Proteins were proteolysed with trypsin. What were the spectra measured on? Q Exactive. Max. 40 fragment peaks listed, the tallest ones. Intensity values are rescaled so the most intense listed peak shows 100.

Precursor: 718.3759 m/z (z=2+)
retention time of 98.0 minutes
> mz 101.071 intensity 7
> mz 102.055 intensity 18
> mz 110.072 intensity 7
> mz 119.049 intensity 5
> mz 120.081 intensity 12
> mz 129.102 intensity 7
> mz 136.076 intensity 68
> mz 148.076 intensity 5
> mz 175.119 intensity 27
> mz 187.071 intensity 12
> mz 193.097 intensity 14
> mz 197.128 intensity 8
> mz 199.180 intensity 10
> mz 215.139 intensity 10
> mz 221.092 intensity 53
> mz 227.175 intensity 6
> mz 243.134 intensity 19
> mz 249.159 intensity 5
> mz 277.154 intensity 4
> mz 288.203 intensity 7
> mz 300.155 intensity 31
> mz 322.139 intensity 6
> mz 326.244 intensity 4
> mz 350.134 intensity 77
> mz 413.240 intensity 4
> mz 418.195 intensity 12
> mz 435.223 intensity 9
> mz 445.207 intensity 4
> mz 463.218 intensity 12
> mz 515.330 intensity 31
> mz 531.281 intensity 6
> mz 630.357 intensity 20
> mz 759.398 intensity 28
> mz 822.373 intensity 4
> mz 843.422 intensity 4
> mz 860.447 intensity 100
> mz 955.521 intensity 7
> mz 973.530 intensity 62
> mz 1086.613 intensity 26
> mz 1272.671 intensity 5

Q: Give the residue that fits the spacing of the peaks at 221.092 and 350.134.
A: The spacing of 129.042 matches glutamate (E), whose residue mass is 129.043.

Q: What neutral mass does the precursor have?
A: Applying (m/z − 1.00728) × 2 yields 1434.737 Da.

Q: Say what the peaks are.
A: 102.055 [imm(E)]; 136.076 [imm(Y)]; 175.119 [y1]; 187.071 [GE internal]; 193.097 [a2]; 197.128 [LT-H2O internal]; 199.180 [LL-CO internal]; 215.139 [LT internal]; 221.092 [b2]; 227.175 [LL internal]; 243.134 [EL internal]; 288.203 [y2]; 300.155 [GEL internal]; 322.139 [a3]; 350.134 [b3]; 413.240 [GELL internal]; 435.223 [a4]; 445.207 [b4-H2O]; 463.218 [b4]; 515.330 [y4]; 630.357 [y5]; 759.398 [y6]; 843.422 [y7-NH3]; 860.447 [y7]; 955.521 [y8-H2O]; 973.530 [y8]; 1086.613 [y9]; 1272.671 [y11]

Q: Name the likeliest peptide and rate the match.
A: YGELLTEDNLIR
Match confidence: 99%